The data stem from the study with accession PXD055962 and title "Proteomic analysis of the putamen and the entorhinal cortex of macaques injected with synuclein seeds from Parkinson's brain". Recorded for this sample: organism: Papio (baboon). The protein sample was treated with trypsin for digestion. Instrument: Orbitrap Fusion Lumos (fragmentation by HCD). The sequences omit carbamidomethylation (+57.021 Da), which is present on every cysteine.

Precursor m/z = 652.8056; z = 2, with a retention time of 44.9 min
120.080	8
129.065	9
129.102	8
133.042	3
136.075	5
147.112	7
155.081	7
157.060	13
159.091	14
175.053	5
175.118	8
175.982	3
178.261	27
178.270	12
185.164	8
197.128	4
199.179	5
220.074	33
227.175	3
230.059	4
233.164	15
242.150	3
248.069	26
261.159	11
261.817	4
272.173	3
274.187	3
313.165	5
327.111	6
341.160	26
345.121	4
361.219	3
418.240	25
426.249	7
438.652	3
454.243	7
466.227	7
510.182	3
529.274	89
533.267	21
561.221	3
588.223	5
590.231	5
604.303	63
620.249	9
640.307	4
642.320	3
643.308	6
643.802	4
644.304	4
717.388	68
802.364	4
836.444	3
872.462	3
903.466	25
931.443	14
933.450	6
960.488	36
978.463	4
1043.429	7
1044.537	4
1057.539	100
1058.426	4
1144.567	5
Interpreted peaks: y1 (175.118), y2 (274.187), y3 (361.219), y4 (418.240), y5 (533.267), y6 (604.303), y7 (717.388), y8 (903.466), y9 (960.488), y10 (1057.539), y10++ (529.274), y11 (1144.567), b2 (248.069), b3 (345.121), b5 (588.223), b2-H2O (230.059), b3-H2O (327.111), a1 (133.042), a2 (220.074), p-H2O++ (643.802), int(PG) (155.081), int(PGW) (341.160), int(PGWL) (454.243), int(PGWLAD) (640.307), immonium W (159.091), p-H2O++ 13C (644.304)
Call: CSPGWLADGSVR [0.99]
PTMs: only the fixed ones
Mass error: -1.0 ppm
Share of listed intensity explained: 70%
Backbone bonds with an ion: 11 of 11
Protein match: Brevican core protein (BCAN, A0A096NDK6)
Residues the ladder does not order: none